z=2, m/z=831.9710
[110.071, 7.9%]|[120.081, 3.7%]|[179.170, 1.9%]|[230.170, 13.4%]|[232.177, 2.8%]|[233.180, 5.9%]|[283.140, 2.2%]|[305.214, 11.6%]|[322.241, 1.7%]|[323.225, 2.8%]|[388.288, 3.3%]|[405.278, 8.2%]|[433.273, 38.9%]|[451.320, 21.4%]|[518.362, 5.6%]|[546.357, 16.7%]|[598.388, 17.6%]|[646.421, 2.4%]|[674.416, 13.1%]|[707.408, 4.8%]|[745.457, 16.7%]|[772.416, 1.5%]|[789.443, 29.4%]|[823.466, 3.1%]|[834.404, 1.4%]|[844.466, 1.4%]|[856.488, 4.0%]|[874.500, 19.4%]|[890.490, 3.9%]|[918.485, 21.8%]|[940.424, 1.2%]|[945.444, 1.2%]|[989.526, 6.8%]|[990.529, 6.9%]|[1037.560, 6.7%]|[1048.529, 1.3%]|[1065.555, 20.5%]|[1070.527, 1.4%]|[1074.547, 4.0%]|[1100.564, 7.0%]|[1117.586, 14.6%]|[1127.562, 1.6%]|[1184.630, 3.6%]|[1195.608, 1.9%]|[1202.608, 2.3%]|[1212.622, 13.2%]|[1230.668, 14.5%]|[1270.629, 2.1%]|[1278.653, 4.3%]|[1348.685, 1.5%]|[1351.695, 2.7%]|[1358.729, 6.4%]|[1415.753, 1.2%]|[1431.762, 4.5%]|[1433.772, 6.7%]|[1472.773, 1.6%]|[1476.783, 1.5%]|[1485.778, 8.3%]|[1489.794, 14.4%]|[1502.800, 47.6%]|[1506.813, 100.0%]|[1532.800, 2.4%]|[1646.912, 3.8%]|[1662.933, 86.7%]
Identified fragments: 451.320 [y1] | 598.388 [y2] | 745.457 [y3] | 874.500 [y4] | 989.526 [y5] | 1117.586 [y6] | 1230.668 [y7] | 433.273 [b1] | 546.357 [b2] | 674.416 [b3] | 789.443 [b4] | 918.485 [b5] | 1065.555 [b6] | 1212.622 [b7] | 856.488 [y4-H2O] | 1100.564 [y6-NH3] | 772.416 [b4-NH3] | 1048.529 [b6-NH3] | 405.278 [a1] | 518.362 [a2] | 646.421 [a3] | 890.490 [a5] | 1037.560 [a6] | 1184.630 [a7] | 1662.933 [parent] | 120.081 [Imm-F] | 305.214 [tag ion] | 990.529 [y5 M+1]
Putative IDs:
- [TMTpro]-QIQDEFFK[TMTpro]	99%
PTMs: a TMTpro tag on the N-terminus and a TMTpro tag on K8; Chemical formula: C65[13C]14H121N13[15N]4O21; Intensity explained: 60%; Cleavages seen: 7 of 7; Protein match: Damage-control phosphatase ARMT1 (Armt1, Q6AYT5); Residues: 175-182; Precursor neutral mass: 1661.927 Da

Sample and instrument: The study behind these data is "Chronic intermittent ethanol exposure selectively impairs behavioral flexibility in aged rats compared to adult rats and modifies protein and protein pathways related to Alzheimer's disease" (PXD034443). Species of origin: Rattus norvegicus. Recorded for this sample: material: hippocampus; time: young adult (8 weeks old at start); tmt mix: ethanol gavage and water gavage rats; fraction: 1. Proteins were proteolysed with trypsin. Data acquired on Q Exactive HF.